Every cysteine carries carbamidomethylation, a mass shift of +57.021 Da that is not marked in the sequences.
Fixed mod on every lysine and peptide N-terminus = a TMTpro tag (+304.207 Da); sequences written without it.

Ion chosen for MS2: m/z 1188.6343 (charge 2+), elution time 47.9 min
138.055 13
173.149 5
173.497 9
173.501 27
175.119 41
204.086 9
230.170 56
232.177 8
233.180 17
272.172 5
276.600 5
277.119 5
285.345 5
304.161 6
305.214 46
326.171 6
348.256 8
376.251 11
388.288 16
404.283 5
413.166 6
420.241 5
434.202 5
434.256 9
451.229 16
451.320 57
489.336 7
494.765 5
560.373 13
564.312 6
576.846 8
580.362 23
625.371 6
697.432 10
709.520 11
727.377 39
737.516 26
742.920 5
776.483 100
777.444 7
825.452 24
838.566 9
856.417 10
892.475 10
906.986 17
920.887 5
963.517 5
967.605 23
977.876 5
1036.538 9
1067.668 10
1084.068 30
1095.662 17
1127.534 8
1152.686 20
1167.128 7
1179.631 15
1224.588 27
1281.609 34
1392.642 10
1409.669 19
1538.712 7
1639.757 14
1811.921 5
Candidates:
1. KTEQGPPSSEYIFER (prob. 99%)
Modified residues: only the fixed ones | Bonds covered: 12 of 14 | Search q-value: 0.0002 | Protein match: Ornithine aminotransferase, mitochondrial (Oat, P04182) | Residues: 32-46 | Protein's organism: Rattus norvegicus | Measured neutral mass: 2375.254 Da
Assigned peaks:
138.055 13 unassigned
173.149 5 unassigned
173.497 9 unassigned
173.501 27 unassigned
175.119 41 y1
204.086 9 unassigned
230.170 56 unassigned
232.177 8 unassigned
233.180 17 unassigned
272.172 5 unassigned
276.600 5 unassigned
277.119 5 internal FE
285.345 5 unassigned
304.161 6 y2
305.214 46 whole tag
326.171 6 unassigned
348.256 8 unassigned
376.251 11 unassigned
388.288 16 unassigned
404.283 5 unassigned
413.166 6 unassigned
420.241 5 unassigned
434.202 5 y3-NH3
434.256 9 unassigned
451.229 16 y3
451.320 57 unassigned
489.336 7 unassigned
494.765 5 unassigned
560.373 13 unassigned
564.312 6 y4
576.846 8 unassigned
580.362 23 unassigned
625.371 6 unassigned
697.432 10 unassigned
709.520 11 a1
727.377 39 y5
737.516 26 b1
742.920 5 unassigned
776.483 100 unassigned
777.444 7 unassigned
825.452 24 b10++
838.566 9 b2
856.417 10 y6
892.475 10 unassigned
906.986 17 b11++
920.887 5 unassigned
963.517 5 b12++
967.605 23 b3
977.876 5 unassigned
1036.538 9 unassigned
1067.668 10 a4
1084.068 30 unassigned
1095.662 17 b4
1127.534 8 y9
1152.686 20 b5
1167.128 7 unassigned
1179.631 15 p-H2O++
1224.588 27 y10
1281.609 34 y11
1392.642 10 y12-NH3
1409.669 19 y12
1538.712 7 y13
1639.757 14 y14
1811.921 5 unassigned

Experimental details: The sample was sourced from Rattus norvegicus. The sample: material: whole brain. The digestion used trypsin. Tandem mass spectra were obtained on Orbitrap Fusion by means of HCD fragmentation.